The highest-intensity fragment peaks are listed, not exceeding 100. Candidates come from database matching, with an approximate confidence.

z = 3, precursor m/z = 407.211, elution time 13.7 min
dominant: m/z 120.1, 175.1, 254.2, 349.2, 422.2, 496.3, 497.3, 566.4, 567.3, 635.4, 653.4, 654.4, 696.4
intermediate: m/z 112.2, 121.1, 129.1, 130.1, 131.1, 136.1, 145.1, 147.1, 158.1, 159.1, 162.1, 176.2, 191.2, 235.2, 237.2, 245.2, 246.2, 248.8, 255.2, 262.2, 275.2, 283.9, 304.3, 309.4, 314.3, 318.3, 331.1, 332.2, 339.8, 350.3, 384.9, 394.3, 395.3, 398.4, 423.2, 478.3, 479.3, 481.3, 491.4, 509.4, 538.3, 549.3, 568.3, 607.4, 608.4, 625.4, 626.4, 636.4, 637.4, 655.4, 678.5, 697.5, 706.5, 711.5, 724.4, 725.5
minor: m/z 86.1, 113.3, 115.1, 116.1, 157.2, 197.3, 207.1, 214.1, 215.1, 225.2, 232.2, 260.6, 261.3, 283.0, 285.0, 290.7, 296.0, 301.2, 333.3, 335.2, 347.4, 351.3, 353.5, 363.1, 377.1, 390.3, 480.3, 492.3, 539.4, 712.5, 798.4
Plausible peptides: {"RPPASGSAFSSR": "99%"}
Theoretical neutral mass: 1218.6105 Da
Explained intensity: 62%
Protein's organism: Toxoplasma gondii
Precursor neutral mass: 1218.611 Da
Residues whose order the peaks leave open: R1-P2, P3-A4
Fragment annotation: [(175.1, "y1"), (262.2, "y2"), (349.2, "y3"), (496.3, "y4"), (248.8, "y4²⁺"), (567.3, "y5"), (798.4, "y8"), (254.2, "b2"), (422.2, "b4"), (509.4, "b5"), (566.4, "b6"), (283.9, "b6²⁺"), (653.4, "b7"), (724.4, "b8"), (157.2, "y1-H2O"), (158.1, "y1-NH3"), (245.2, "y2-NH3"), (332.2, "y3-NH3"), (478.3, "y4-H2O"), (479.3, "y4-NH3"), (237.2, "b2-NH3"), (491.4, "b5-H2O"), (635.4, "b7-H2O"), (318.3, "b7-H2O²⁺"), (129.1, "a1"), (394.3, "a4"), (481.3, "a5"), (120.1, "imm(F)"), (350.3, "y3 13C"), (423.2, "b4 13C"), (480.3, "y4-NH3 13C"), (497.3, "y4 13C"), (568.3, "y5 13C"), (725.5, "b8 13C")]

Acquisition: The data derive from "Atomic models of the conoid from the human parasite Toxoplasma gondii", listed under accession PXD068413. Sample organism: Toxoplasma gondii. The peptides result from digestion with trypsin. Instrument | Orbitrap Eclipse. Fragment masses are of low resolution, good to about 0.5 m/z.